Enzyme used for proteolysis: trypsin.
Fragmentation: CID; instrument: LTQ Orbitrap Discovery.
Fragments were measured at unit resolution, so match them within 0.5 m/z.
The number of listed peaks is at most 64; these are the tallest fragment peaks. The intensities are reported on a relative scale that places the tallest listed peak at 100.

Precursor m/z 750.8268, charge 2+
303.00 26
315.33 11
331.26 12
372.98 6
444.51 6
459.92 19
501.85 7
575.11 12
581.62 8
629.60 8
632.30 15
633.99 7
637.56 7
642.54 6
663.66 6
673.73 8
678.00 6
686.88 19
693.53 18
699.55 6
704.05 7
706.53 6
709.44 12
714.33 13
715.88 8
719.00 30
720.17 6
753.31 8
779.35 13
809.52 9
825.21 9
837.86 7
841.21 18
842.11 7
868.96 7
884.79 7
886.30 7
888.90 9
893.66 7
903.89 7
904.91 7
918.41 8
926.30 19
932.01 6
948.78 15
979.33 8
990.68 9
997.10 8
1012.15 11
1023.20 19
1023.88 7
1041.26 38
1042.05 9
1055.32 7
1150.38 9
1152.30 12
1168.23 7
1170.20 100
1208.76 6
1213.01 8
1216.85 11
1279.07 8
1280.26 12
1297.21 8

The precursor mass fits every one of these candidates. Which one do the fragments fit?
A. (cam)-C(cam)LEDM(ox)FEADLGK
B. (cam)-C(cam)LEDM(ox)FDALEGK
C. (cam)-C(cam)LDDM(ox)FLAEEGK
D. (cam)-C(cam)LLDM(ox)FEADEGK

B; (cam)-C(cam)LEDM(ox)FDALEGK.

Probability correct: 85%
Assignments: a2 = 303.00, b2 = 331.26, b3 = 459.92, b4 = 575.11, y6 = 632.30, b5-H2O = 704.05, y7 = 779.35, a6 = 841.21, y8 = 926.30, y9 = 1041.26, b8 = 1055.32, b9-H2O = 1150.38, y10-H2O = 1152.30, b9 = 1168.23, y10 = 1170.20, b10 = 1297.21